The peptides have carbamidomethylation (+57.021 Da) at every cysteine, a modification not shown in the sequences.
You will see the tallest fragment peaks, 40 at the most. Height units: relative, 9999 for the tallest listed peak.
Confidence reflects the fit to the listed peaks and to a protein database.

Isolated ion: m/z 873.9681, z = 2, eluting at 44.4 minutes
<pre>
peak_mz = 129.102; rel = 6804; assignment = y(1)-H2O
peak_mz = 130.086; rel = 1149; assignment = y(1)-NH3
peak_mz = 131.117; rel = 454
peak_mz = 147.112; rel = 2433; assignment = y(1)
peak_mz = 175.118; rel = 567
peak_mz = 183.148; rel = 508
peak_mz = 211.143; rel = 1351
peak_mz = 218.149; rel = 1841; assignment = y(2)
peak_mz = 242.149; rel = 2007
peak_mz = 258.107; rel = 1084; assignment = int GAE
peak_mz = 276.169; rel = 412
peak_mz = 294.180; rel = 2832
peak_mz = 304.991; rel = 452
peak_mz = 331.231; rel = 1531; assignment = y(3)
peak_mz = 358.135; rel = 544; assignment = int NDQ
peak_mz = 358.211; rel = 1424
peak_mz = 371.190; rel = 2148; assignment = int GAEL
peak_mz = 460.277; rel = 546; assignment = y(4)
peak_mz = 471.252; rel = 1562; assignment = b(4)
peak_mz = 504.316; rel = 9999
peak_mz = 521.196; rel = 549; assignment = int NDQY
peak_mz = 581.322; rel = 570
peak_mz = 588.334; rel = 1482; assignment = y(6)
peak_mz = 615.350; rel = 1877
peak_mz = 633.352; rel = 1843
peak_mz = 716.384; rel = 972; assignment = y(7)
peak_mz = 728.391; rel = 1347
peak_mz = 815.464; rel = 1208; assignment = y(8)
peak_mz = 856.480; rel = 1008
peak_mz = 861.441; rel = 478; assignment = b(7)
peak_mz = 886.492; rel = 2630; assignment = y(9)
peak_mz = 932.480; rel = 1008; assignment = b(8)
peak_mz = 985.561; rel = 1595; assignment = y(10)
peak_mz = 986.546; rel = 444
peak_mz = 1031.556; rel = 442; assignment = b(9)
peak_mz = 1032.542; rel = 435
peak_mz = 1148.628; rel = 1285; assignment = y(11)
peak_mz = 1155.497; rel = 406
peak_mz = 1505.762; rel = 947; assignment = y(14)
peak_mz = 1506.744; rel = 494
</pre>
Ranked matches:
1. KINDQYVAVQGAELAK, almost certain, 99%
Chemical formula: C77H127N21O25; Calculated monoisotopic mass: 1745.9312 Da; Share of listed intensity explained: 53%; Bonds covered: 12 of 15; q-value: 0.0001; Protein: Transmembrane protein 168 (Tmem168, Q91VX9); Position in protein: 558-573; Measured neutral mass: 1745.922 Da; Order taken from the database: K1-I2, N3-D4, G11-A12

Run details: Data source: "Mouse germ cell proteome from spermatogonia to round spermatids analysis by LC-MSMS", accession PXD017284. Sample origin: Mus musculus. The sample: material: male germ cells; fraction: fraction 2. Proteolysis was carried out with trypsin. Setup: Q Exactive HF, HCD.